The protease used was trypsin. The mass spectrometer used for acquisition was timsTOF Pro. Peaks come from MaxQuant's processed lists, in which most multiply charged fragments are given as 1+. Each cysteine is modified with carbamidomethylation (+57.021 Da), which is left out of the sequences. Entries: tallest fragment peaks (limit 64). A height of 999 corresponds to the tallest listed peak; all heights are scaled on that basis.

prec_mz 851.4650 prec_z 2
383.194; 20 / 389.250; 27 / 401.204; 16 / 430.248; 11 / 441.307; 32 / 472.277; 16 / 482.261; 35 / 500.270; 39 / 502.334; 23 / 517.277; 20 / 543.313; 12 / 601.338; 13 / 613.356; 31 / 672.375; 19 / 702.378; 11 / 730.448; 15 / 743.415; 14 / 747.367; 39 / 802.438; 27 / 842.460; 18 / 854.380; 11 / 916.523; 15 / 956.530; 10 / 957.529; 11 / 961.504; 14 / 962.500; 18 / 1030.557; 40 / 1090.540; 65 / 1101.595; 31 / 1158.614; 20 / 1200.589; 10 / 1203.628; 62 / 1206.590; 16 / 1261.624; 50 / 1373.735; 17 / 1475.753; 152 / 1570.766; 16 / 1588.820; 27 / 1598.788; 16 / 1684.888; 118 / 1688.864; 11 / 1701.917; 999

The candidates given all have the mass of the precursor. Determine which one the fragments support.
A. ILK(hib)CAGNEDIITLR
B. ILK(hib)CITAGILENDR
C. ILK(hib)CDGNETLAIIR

Answer: A, ILK(hib)CAGNEDIITLR.

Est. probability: 90%
Assignments:
- y3, 389.250
- y7(2+), 430.248
- b3, 441.307
- y4, 502.334
- b4, 601.338
- b5, 672.375
- y6, 730.448
- precursor-18(2+), 842.460
- y9, 1030.557
- y10, 1101.595
- b10, 1200.589
- y11, 1261.624
- y12, 1475.753
- y13, 1588.820
- precursor, 1701.917